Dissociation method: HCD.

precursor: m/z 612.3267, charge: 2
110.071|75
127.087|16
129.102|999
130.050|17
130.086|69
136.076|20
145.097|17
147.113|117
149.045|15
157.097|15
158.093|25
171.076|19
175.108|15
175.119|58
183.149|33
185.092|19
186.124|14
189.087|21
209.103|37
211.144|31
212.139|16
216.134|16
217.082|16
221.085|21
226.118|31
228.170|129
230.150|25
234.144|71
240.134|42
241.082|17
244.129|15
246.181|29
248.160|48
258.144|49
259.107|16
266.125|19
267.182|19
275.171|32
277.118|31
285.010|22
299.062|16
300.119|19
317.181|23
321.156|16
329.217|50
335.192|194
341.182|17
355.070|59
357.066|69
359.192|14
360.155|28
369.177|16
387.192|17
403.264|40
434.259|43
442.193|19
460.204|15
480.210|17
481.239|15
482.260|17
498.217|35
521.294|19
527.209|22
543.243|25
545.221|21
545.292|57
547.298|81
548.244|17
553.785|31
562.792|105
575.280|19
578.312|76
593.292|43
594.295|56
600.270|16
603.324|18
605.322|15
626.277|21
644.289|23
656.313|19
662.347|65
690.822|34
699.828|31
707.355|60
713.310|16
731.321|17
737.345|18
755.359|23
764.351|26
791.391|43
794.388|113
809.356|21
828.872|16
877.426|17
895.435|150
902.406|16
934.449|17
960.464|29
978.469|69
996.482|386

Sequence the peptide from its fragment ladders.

Neutral mass 1222.639 Da (precursor m/z 612.3267, 2+).

y ladder from the C-terminus, baseline water + proton = 19.018:
y1 147.113: +128.095 = K
y2 248.160: +101.047 = T
y3 335.192: +87.032 = S
y4 434.259: +99.067 = V
y5 521.294: +87.035 = S
y6 578.312: +57.018 = G
y7 707.355: +129.043 = E
y8 794.388: +87.033 = S
y9 895.435: +101.047 = T
y10 996.482: +101.047 = T
Step from the last y ion to MH+: 227.16 = possibly K + V (order not shown)

b ladder from the N-terminus, baseline proton = 1.007:
b2 228.170: +227.163 = possibly K + V (order not shown)
b3 329.217: +101.047 = T

Reading, N- to C-terminus: (227.163 Da)TTSEGSVSTK (unresolved stretches are given as masses).

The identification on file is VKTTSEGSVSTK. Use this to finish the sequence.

227.163 Da is VK, whose residues add up to 227.163.
Its calculated mass is 1222.640 Da, and the precursor gives 1222.639.

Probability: 99%
Ion assignments:
129.10: y1-H2O
130.09: y1-NH3
147.11: y1
211.14: b2-NH3
226.12: GSV-H2O internal
228.17: b2
230.15: y2-H2O
244.13: GSV internal
248.16: y2
317.18: y3-H2O
329.22: b3
335.19: y3
434.26: y4
521.29: y5
553.79: y11-H2O^2+
562.79: y11^2+
578.31: y6
603.32: precursor-H2O^2+
707.36: y7
794.39: y8
877.43: y9-H2O
895.44: y9
978.47: y10-H2O
996.48: y10